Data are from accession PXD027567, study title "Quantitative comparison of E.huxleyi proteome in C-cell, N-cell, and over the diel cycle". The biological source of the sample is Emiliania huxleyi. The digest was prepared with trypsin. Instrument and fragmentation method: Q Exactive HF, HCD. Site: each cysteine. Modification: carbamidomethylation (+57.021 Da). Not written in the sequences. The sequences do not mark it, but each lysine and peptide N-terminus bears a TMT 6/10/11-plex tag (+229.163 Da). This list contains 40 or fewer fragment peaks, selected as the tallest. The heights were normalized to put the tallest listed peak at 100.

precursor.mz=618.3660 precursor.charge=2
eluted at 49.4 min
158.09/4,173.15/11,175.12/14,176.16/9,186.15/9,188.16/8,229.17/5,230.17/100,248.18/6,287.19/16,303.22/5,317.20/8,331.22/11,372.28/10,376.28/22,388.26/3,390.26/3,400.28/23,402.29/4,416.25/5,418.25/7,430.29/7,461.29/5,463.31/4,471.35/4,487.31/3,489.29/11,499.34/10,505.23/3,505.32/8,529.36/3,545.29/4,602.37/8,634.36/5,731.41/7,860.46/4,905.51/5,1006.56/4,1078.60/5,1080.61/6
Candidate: TSALEEK 0.99
Theoretical neutral mass: 1234.7175 Da
Error: -0.0 ppm
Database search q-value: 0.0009
Order not fixed by the main ion series: none
Peak assignments:
ion	m/z
whole tag	230.17
a1	303.22
b1	331.22
y1	376.28
a2	390.26
b2	418.25
a3	461.29
y2-H2O	487.31
b3	489.29
y2	505.32
b4	602.37
y3	634.36
b5	731.41
b6	860.46
y6	905.51